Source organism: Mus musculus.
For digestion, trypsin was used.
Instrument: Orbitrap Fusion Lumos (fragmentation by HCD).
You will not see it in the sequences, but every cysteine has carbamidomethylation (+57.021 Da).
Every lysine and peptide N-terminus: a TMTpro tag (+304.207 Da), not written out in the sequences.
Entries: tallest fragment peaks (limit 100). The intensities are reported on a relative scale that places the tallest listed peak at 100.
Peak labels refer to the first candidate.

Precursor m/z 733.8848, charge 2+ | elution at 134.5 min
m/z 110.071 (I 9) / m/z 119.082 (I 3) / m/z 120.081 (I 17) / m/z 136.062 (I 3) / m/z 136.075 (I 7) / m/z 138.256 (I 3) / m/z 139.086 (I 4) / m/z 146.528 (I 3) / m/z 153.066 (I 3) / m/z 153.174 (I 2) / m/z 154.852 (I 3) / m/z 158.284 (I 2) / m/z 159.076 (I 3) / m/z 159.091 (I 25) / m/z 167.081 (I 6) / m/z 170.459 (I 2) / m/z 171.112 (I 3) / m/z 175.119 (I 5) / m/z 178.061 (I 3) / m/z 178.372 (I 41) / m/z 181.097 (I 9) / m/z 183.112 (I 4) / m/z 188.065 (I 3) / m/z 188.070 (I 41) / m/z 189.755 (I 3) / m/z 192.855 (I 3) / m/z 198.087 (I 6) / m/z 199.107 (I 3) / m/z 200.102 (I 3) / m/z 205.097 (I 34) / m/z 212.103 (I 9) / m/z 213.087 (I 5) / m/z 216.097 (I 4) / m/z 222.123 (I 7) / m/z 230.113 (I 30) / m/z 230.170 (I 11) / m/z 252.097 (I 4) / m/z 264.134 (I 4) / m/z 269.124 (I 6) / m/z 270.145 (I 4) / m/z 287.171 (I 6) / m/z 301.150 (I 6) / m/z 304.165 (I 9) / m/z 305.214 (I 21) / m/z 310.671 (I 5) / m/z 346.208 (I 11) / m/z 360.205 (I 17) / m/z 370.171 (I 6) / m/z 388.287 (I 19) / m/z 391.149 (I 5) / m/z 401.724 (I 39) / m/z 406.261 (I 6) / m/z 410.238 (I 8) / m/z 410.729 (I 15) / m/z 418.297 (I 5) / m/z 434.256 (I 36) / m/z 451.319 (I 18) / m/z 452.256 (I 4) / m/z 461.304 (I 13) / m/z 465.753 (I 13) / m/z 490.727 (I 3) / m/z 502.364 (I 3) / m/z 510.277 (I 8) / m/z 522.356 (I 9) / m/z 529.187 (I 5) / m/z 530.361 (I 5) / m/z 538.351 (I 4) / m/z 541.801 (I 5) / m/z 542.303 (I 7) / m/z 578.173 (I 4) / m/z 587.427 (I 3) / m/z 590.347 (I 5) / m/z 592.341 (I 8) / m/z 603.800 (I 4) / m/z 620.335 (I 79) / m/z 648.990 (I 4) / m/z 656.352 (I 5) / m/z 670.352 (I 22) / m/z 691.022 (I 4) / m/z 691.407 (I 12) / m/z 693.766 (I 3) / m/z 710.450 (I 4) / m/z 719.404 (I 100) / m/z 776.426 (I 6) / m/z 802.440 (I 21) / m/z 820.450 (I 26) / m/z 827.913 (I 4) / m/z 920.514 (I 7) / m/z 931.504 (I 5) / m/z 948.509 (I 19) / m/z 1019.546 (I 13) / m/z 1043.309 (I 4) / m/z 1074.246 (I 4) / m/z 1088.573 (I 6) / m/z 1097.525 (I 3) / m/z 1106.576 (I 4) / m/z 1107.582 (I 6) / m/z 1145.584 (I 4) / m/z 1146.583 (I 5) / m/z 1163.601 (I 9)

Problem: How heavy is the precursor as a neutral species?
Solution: 1465.755 Da [(m/z − 1.00728) × 2].

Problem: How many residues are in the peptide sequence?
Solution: The peptide has 10 residues.

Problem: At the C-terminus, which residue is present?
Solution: Tryptophan, written W.

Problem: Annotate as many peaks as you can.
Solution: 159.091 -> imm(W); 198.087 -> internal ASG-H2O; 205.097 -> y1+; 216.097 -> internal ASG; 301.150 -> internal TQA; 304.165 -> y2+; 305.214 -> cleaved tag; 406.261 -> a1+; 434.256 -> b1+; 592.341 -> a2+; 620.335 -> b2+; 691.407 -> a3+; 719.404 -> b3+; 802.440 -> b4-H2O+; 820.450 -> b4+; 920.514 -> a5+; 948.509 -> b5+; 1019.546 -> b6+; 1088.573 -> b7-H2O+; 1106.576 -> b7+; 1107.582 -> b7+ isotope; 1145.584 -> b8-H2O+; 1163.601 -> b8+

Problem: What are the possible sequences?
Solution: EWVTQASGVW, probability 0.99